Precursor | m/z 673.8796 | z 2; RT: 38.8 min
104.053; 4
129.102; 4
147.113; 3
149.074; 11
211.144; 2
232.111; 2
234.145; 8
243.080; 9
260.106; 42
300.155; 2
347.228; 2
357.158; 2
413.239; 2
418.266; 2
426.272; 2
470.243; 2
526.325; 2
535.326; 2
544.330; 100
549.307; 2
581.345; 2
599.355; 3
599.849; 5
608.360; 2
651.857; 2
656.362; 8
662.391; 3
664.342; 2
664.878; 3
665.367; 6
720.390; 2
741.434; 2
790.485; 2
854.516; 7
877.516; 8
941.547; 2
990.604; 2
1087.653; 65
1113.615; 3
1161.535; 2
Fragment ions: y1+ = 147.113; y2+ = 234.145; y3+ = 347.228; y4+ = 418.266; y5+ = 549.307; y6+ = 662.391; y7+ = 790.485; y8+ = 877.516; y9+ = 990.604; y10+ = 1087.653; y10++ = 544.330; y11++ = 608.360; b2+ = 260.106; b3+ = 357.158; b4+ = 470.243; b10+ = 1113.615; y1-H2O+ = 129.102; y10-H2O++ = 535.326; y11-H2O++ = 599.355; y11-NH3++ = 599.849; b2-NH3+ = 243.080; a2+ = 232.111; precursor-H2O++ = 664.878; precursor-NH3++ = 665.367; PL internal = 211.144; PLSK internal = 426.272; M immonium = 104.053
Sequences that fit: {"MQPLSKLMAISK": 0.99}
PTMs: none; Chemical formula: C59H107N15O16S2; Calculated mass: 1345.7462 Da; Precursor error: -1.1 ppm; Share of listed intensity explained: 86%; Bonds covered: 11 of 11; Order taken from the database: none

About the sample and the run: The peptide ions were fragmented by HCD. Origin: chemical peptide synthesis.